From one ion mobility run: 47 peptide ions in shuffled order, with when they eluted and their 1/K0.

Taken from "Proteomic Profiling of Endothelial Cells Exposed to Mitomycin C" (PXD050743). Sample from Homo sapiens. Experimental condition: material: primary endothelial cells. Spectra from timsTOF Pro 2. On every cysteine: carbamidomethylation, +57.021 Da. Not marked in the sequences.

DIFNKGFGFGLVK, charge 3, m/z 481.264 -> 1/K0 0.759, RT 51.4 min
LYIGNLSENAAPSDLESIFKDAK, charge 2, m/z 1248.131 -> 1/K0 1.341, RT 55.6 min
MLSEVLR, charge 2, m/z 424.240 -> 1/K0 0.761, RT 23.0 min
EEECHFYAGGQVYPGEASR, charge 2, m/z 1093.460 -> 1/K0 1.168, RT 21.7 min
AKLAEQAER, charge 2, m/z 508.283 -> 1/K0 0.841, RT 6.4 min
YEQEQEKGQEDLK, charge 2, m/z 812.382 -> 1/K0 1.053, RT 11.8 min
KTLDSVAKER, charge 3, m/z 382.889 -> 1/K0 0.733, RT 7.2 min
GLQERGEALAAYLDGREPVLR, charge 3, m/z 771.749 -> 1/K0 1.013, RT 42.9 min
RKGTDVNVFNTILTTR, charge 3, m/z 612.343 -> 1/K0 0.822, RT 38.1 min
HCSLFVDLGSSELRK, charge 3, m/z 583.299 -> 1/K0 0.857, RT 32.5 min
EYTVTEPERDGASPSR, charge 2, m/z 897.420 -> 1/K0 1.058, RT 11.8 min
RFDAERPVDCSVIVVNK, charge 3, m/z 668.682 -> 1/K0 0.901, RT 25.1 min
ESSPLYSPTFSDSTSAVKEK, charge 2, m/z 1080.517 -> 1/K0 1.193, RT 26.9 min
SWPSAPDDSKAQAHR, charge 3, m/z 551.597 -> 1/K0 0.814, RT 10.9 min
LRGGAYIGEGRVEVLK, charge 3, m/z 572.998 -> 1/K0 0.892, RT 22.9 min
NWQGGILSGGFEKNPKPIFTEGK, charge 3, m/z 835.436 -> 1/K0 1.027, RT 41.2 min
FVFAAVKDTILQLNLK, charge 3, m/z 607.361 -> 1/K0 0.868, RT 58.4 min
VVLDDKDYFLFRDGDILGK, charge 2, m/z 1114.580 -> 1/K0 1.242, RT 51.0 min
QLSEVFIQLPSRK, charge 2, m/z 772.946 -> 1/K0 1.054, RT 38.5 min
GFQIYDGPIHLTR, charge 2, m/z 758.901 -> 1/K0 1.049, RT 40.1 min
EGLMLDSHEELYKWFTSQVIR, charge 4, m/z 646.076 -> 1/K0 0.867, RT 59.0 min
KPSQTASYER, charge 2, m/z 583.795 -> 1/K0 0.881, RT 6.0 min
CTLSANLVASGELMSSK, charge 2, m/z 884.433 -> 1/K0 1.108, RT 39.7 min
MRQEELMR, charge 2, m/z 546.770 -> 1/K0 0.883, RT 10.3 min
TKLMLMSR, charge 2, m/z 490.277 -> 1/K0 0.843, RT 19.2 min
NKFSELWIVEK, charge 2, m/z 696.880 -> 1/K0 0.959, RT 38.6 min
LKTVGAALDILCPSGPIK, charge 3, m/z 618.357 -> 1/K0 0.842, RT 47.5 min
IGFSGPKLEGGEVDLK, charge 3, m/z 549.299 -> 1/K0 0.791, RT 34.3 min
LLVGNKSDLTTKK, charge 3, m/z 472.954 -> 1/K0 0.764, RT 12.1 min
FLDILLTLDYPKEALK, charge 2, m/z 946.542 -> 1/K0 1.234, RT 60.8 min
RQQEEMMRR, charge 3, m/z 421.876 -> 1/K0 0.720, RT 6.1 min
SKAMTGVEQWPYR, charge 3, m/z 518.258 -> 1/K0 0.783, RT 23.1 min
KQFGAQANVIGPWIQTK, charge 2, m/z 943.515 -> 1/K0 1.113, RT 37.9 min
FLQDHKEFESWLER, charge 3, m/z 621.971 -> 1/K0 0.846, RT 36.2 min
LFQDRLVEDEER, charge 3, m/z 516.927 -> 1/K0 0.780, RT 22.4 min
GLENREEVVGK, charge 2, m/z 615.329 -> 1/K0 0.927, RT 9.8 min
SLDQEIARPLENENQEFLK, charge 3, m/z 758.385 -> 1/K0 0.886, RT 40.3 min
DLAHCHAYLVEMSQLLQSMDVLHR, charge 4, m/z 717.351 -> 1/K0 0.959, RT 60.8 min
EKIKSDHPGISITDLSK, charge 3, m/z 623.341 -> 1/K0 0.791, RT 20.2 min
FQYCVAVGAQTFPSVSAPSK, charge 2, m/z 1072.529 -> 1/K0 1.211, RT 43.5 min
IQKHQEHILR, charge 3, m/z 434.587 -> 1/K0 0.754, RT 6.5 min
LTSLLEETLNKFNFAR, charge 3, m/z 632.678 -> 1/K0 0.856, RT 58.8 min
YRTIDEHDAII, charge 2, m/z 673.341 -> 1/K0 0.941, RT 24.2 min
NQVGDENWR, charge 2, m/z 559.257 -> 1/K0 0.827, RT 11.8 min
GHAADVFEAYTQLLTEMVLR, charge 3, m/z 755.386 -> 1/K0 0.890, RT 64.0 min
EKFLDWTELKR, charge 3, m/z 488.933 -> 1/K0 0.770, RT 33.5 min
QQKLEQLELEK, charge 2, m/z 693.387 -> 1/K0 0.957, RT 18.6 min